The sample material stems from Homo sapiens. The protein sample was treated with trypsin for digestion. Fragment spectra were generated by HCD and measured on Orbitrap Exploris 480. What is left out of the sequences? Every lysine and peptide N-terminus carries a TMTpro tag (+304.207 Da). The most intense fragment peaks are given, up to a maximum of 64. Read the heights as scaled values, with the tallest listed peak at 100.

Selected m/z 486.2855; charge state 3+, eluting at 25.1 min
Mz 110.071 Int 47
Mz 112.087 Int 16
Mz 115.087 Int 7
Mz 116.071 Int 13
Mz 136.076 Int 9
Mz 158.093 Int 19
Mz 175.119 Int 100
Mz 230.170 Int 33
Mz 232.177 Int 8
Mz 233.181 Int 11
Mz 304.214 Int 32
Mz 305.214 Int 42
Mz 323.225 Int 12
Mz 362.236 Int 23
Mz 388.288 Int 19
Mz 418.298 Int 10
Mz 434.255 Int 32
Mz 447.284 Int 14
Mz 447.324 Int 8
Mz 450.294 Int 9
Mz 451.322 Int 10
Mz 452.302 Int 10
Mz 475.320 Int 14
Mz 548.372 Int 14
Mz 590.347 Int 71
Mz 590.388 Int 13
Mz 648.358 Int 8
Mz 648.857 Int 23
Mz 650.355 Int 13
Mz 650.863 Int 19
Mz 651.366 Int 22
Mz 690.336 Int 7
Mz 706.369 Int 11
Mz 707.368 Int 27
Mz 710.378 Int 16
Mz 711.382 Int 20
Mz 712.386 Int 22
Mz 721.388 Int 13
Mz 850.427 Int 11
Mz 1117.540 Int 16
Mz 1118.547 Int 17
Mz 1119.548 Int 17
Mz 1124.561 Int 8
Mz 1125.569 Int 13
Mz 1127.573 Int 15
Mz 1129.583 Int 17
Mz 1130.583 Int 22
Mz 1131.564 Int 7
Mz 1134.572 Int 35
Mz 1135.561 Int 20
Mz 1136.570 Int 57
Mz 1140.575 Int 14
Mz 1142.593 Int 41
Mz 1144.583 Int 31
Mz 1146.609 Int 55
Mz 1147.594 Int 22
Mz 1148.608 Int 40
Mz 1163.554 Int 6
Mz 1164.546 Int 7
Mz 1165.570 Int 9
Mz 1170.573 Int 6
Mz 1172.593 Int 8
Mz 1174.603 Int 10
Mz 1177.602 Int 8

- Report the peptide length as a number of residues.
  It contains 7 residues.

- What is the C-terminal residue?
  That is arginine (R).

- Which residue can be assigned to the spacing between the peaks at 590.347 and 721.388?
  The residue mass of methionine (M) is 131.040, which matches the gap of 131.041.

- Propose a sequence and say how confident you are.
  GIDMEKR - very strong

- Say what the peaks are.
  175.12: y1, 590.35: b3, 305.21: intact tag, 434.26: y4^2, 304.21: y2^2, 362.24: b1, 158.09: y1-NH3, 112.09: R-NH3 immonium, 475.32: b2, 721.39: b4, 850.43: b5, 447.32: a2